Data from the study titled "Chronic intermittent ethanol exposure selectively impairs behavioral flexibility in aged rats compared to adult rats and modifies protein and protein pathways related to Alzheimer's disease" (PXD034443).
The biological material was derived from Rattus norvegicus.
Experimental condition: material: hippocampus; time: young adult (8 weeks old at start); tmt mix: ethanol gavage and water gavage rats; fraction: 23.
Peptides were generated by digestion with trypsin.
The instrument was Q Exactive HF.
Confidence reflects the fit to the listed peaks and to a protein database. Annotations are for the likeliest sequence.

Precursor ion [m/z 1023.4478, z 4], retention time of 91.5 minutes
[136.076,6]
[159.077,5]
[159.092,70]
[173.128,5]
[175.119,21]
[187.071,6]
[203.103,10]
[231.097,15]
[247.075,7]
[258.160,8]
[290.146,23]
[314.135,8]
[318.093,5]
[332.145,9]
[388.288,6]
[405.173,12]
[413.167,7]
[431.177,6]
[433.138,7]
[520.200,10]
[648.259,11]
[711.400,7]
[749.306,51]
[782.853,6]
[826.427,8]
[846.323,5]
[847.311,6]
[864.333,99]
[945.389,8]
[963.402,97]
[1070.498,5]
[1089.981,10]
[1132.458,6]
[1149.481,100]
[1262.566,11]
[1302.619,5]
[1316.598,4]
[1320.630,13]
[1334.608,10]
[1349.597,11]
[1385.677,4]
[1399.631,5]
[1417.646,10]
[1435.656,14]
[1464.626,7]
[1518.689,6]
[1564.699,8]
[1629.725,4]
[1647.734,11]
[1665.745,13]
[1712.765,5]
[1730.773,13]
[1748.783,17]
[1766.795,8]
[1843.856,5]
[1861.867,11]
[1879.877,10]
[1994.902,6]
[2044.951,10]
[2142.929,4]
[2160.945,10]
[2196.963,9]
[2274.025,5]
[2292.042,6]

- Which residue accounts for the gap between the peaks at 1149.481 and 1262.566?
  The residue mass of leucine or isoleucine (L/I) is 113.084, which matches the gap of 113.085.

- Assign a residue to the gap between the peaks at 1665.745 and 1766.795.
  gap=101.050; residue=threonine (T); residue mass=101.048

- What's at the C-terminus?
  It is arginine (R).

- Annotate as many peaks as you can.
  - 175.119: y(1)
- 290.146: y(2)
- 405.173: y(3)
- 520.200: y(4)
- 648.259: y(5)
- 749.306: y(6)
- 864.333: y(7)
- 963.402: y(8)
- 1149.481: y(9)
- 1262.566: y(10)
- 1349.597: y(11)
- 1464.626: y(12)
- 231.097: b(2)
- 332.145: b(3)
- 1320.630: b(8)
- 1435.656: b(9)
- 1564.699: b(10)
- 782.853: b(10)^2
- 1665.745: b(11)
- 1766.795: b(12)
- 1879.877: b(13)
- 1994.902: b(14)
- 2196.963: b(16)
- 846.323: y(7)-H2O
- 847.311: y(7)-NH3
- 945.389: y(8)-H2O
- 1132.458: y(9)-NH3
- 314.135: b(3)-H2O
- 1302.619: b(8)-H2O
- 1417.646: b(9)-H2O
- 1647.734: b(11)-H2O
- 1748.783: b(12)-H2O
- 1861.867: b(13)-H2O
- 1089.981: b(16)-H2O^2
- 2292.042: b(17)-H2O
- 203.103: a(2)
- 159.077: internal DA-CO
- 187.071: internal DA
- 247.075: internal MD
- 318.093: internal DDS
- 431.177: internal IDDS
- 433.138: internal MDAD
- 711.400: internal DYK[TMTpro]
- 826.427: internal DDYK[TMTpro]
- 136.076: Y immonium
- 159.092: W immonium

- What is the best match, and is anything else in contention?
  {"TETYDDYK[TMTpro]DETTIDDSIMDADSLWVDTQDDDR": "secure"}

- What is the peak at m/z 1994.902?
  The peak at m/z 1994.902 is assigned to b(14), which represents the first 14 residues (TETYDDYKDETTID), charge 1+.

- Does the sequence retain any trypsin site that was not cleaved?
  Missed sites: 1, after K8.